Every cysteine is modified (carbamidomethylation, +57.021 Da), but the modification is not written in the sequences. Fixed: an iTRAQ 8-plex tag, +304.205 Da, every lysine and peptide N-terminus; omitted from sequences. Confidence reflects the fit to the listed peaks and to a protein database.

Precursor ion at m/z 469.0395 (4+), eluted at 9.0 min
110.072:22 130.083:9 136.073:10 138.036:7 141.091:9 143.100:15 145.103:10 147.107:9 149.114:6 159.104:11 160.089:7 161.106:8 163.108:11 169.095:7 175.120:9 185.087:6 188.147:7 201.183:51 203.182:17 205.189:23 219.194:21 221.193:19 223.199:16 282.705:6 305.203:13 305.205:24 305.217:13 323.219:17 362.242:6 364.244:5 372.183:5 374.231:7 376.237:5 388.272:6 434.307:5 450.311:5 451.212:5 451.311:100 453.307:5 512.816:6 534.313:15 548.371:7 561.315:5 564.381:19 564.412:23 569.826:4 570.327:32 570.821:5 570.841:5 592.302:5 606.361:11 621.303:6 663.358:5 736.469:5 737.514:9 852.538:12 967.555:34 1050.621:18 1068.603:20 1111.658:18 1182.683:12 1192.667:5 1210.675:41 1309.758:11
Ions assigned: {"y2++": 282.705, "y1": 451.311, "b5-H2O++": 561.315, "y2": 564.412, "b5++": 570.327, "b1": 737.514, "b2": 852.538, "b3": 967.555, "b4-H2O": 1050.621, "b4": 1068.603, "a6": 1182.683, "b6-H2O": 1192.667, "b6": 1210.675, "b7": 1309.758}
Best candidate: KDDTAAVLK
Conf.: 0.99
Not ruled out: n/a
Mods: only the fixed ones
Elemental formula: C62[13C]21H145N20[15N]3O24
Mass error: -8.5 ppm
Intensity explained: 38%
Bonds covered: 8 of 8
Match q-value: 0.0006
Stretches of unproven order: none

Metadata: The biological material was derived from Arachis hypogaea. Sample conditions: run type: fraction series; material: shell; extract: high-pH reversed-phase peptide fraction; itraq channels: mixed treatment conditions. enzyme=trypsin. Instrument = TripleTOF 5600.